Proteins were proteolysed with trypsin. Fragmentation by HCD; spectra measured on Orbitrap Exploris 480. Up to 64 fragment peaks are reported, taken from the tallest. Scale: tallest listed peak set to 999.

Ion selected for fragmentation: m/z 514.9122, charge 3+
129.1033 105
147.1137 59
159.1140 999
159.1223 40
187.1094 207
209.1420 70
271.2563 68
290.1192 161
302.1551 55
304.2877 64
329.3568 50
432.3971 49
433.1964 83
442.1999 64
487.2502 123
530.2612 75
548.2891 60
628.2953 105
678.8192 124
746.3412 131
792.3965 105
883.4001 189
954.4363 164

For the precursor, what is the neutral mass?
Computed: 1541.715 Da. Method: (m/z − 1.00728) × 3.

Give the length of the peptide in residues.
15 residues in total.

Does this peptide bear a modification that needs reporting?
None.

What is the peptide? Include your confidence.
SVTGMLAHTDNGPDK (confident)

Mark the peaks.
y1-18 = 129.1033, y1 = 147.1137, a2 = 159.1140, b2 = 187.1094, int TGM = 290.1192, int GML = 302.1551, y8-18^2 = 433.1964, y8^2 = 442.1999, y5 = 530.2612, y12^2 = 628.2953, y13^2 = 678.8192, y7 = 746.3412, y8 = 883.4001, y9 = 954.4363

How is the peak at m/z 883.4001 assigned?
The signal at m/z 883.4001 corresponds to y8, namely the last 8 residues (HTDNGPDK), charge 1+.

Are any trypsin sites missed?
There are none.